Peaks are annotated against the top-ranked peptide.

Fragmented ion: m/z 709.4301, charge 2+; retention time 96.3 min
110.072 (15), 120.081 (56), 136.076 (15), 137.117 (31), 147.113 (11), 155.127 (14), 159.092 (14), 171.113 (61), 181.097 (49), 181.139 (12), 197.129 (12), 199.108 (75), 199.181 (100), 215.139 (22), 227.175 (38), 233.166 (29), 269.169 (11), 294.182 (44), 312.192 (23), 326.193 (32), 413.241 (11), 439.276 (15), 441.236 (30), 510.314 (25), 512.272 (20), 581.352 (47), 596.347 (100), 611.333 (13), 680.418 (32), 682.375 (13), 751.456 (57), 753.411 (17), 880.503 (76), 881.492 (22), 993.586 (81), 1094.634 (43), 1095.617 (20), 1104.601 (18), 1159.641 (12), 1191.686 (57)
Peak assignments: 596.35 is y12++ | 199.18 is a2 | 993.59 is y10 | 880.50 is y9 | 199.11 is internal-PT | 171.11 is internal-AV | 1191.69 is y12 | 751.46 is y8 | 181.10 is internal-PT-H2O | 581.35 is y6 | 294.18 is internal-LPT-H2O | 1094.63 is y11 | 227.18 is b2 | 326.19 is y3 | 680.42 is y7 | 137.12 is y1-H2O | 441.24 is internal-PTLE | 510.31 is y5 | 312.19 is internal-LPT | 215.14 is internal-TL | 512.27 is internal-PTLEA | 439.28 is y4 | 155.13 is y1 | 197.13 is internal-TL-H2O | 413.24 is internal-LEAV | 269.17 is y2
Ranked matches:
#1 ILPTLEAVAALGNK[Label:13C(6)15N(2)] [secure, 99%]
Mods: a heavy SILAC label on K14
Chemical formula: C58[13C]6H112N14[15N]2O19
Calculated mass: 1416.8432 Da
Intensity explained: 81%
Bond coverage: 12 of 13
From protein: Interleukin enhancer-binding factor 2 (ILF2, Q12905)
Position in protein: 128-141
Measured neutral mass: 1416.846 Da
Order not shown by the fragments: none

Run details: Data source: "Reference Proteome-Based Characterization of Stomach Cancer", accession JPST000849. Sample species: Homo sapiens. Sample details: strain: SNU-1; material: cells; health: stomach cancer; fraction: fraction 7. Proteins were proteolysed with trypsin. Fragmentation by HCD; spectra measured on Q Exactive.